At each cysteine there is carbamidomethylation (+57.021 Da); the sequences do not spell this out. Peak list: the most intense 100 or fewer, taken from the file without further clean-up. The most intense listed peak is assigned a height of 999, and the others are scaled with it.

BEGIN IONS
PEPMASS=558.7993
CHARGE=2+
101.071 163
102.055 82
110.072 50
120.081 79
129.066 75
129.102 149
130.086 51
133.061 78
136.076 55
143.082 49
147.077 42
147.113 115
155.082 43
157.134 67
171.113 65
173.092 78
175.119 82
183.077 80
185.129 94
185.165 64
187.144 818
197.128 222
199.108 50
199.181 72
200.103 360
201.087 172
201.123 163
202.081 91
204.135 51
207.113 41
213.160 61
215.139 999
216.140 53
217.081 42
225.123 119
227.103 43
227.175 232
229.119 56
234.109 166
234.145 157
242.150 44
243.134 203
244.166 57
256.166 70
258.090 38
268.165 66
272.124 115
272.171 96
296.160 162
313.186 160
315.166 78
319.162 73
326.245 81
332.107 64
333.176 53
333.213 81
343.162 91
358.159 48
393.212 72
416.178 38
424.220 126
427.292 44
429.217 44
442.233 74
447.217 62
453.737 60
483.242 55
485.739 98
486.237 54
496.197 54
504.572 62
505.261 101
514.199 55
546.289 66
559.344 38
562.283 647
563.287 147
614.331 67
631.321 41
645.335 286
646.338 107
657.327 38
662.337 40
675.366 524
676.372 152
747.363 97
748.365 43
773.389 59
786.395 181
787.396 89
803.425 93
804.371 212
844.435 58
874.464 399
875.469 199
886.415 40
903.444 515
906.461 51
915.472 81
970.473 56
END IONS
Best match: EIAQLGGDVSK
Probability: 99%
PTMs: none; Molecular formula: C47H81N13O18; Intensity explained: 45%; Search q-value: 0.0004; Taxon: Burkholderia thailandensis; Precursor neutral mass: 1115.584 Da; Order not shown by the fragments: E1-I2, G7-D8
Peaks accounted for:
  147.11 y1 +K
  234.15 y2 +S
  333.21 y3 +V
  505.26 y5 +GD
  562.28 y6 +G
  675.37 y7 +L
  803.43 y8 +Q
  874.46 y9 +A
  243.13 b2 +EI
  442.23 b4 +AQ
  129.10 y1-H2O
  130.09 y1-NH3
  786.40 y8-NH3
  393.21 y8-H2O²⁺
  429.22 y9-NH3²⁺
  225.12 b2-H2O
  296.16 b3-H2O
  424.22 b4-H2O
  102.06 a1
  215.14 a2
  272.12 internal-GDV
  313.19 internal-IAQ
  343.16 internal-LGGD
  101.07 immonium Q
  216.14 a2+i
  563.29 y6+i
  676.37 y7+i
  787.40 y8-NH3+i
  875.47 y9+i

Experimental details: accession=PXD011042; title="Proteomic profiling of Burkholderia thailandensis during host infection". The study's record names Homo sapiens and Burkholderia thailandensis. The study applies BONCAT labelling (azidonorleucine incorporated through an engineered methionyl-tRNA synthetase, then biotin click chemistry and streptavidin enrichment) to Burkholderia thailandensis. It profiles the bacterial proteome during infection of A549 human lung epithelial cells and compares it with bacterial monoculture in LB. Input lysates and enriched eluates were analysed, with three biological replicates per condition for the quantitative comparison. Recorded for this sample: extract: total lysate (input); fraction: gel band 10. The proteins were cleaved with trypsin. Spectra from Q Exactive.